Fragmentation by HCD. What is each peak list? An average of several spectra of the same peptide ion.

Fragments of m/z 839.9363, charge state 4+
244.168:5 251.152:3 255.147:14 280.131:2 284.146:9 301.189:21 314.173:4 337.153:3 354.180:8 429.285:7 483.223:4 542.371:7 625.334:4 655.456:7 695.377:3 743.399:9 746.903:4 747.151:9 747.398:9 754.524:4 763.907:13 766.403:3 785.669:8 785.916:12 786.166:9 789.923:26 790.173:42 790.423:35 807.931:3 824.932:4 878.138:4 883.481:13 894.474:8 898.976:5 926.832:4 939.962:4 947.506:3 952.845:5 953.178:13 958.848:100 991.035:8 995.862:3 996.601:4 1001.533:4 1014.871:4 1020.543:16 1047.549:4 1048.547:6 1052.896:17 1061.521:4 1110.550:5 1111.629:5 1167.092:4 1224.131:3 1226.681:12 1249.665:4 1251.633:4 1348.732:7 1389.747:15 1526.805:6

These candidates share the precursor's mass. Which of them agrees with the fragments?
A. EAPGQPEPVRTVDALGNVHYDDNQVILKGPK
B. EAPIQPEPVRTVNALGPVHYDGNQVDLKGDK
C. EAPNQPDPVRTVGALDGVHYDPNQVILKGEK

Pick A, EAPGQPEPVRTVDALGNVHYDDNQVILKGPK. Matched b and y ions: 20 for A, 3 for B and 2 for C.

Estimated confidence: firm
Peak annotations: 244.168 -> y2; 280.131 -> b3-H2O; 301.189 -> y3; 337.153 -> b4-H2O; 354.180 -> int(APGQ); 429.285 -> y4; 483.223 -> b5; 542.371 -> y5; 655.456 -> y6; 695.377 -> y12++; 754.524 -> y7; 763.907 -> y13++; 789.923 -> y29++++; 790.173 -> y29++++ 13C; 790.423 -> y29++++ 13C2; 883.481 -> y24+++; 898.976 -> y16++; 958.848 -> y26+++; 991.035 -> y18++; 1001.533 -> y27+++; 1020.543 -> y28+++; 1048.547 -> y19++; 1052.896 -> y29+++; 1226.681 -> y11; 1389.747 -> y12; 1526.805 -> y13